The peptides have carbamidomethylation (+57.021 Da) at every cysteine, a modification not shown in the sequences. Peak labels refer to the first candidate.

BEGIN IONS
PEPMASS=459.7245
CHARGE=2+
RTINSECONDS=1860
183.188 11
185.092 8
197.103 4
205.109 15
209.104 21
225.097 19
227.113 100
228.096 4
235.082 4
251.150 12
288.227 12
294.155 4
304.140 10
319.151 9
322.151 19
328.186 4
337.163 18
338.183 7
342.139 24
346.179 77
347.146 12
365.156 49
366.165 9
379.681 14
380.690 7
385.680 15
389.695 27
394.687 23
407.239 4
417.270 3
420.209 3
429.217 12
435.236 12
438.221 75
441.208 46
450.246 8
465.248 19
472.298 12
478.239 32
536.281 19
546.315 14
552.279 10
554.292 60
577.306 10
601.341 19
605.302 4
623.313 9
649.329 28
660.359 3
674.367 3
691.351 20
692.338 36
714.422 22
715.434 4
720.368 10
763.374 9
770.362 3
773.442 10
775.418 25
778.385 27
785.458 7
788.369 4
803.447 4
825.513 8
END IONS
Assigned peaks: 227.11 y2+, 342.14 y3+, 441.21 y4+, 554.29 y5+, 691.35 y6+, 346.18 y6++, 778.39 y7+, 389.70 y7++, 228.10 b2+, 365.16 b3+, 478.24 b4+, 577.31 b5+, 692.34 b6+, 763.37 b7+, 209.10 y2-H2O+, 536.28 y5-H2O+, 380.69 y7-H2O++, 347.15 b3-H2O+, 337.16 a3+, 450.25 a4+, 197.10 int(SH-CO), 225.10 int(SH), 251.15 int(HL), 328.19 int(LVD), 338.18 int(SHL)
Peptide: (carb)-PSHLVDAH
Conf.: very strong
Modifications: carbamylation on the N-terminus | Chemical formula: C39H59N13O13 | Error: -1.2 ppm | Intensity explained: 58% | Bond coverage: 7 of 7 | Source protein: Histone-binding protein RBBP7 (RBBP7, Q16576) | Position in protein: 264-271 | Taxon: Homo sapiens | Measured neutral mass: 917.434 Da

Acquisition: The sample material stems from Homo sapiens. Sample details: strain: BT-474; material: cultured breast cancer cells; extract: full proteome, hydrophilic strong anion exchange fractionation; fraction: 11. The method of fragmentation was HCD.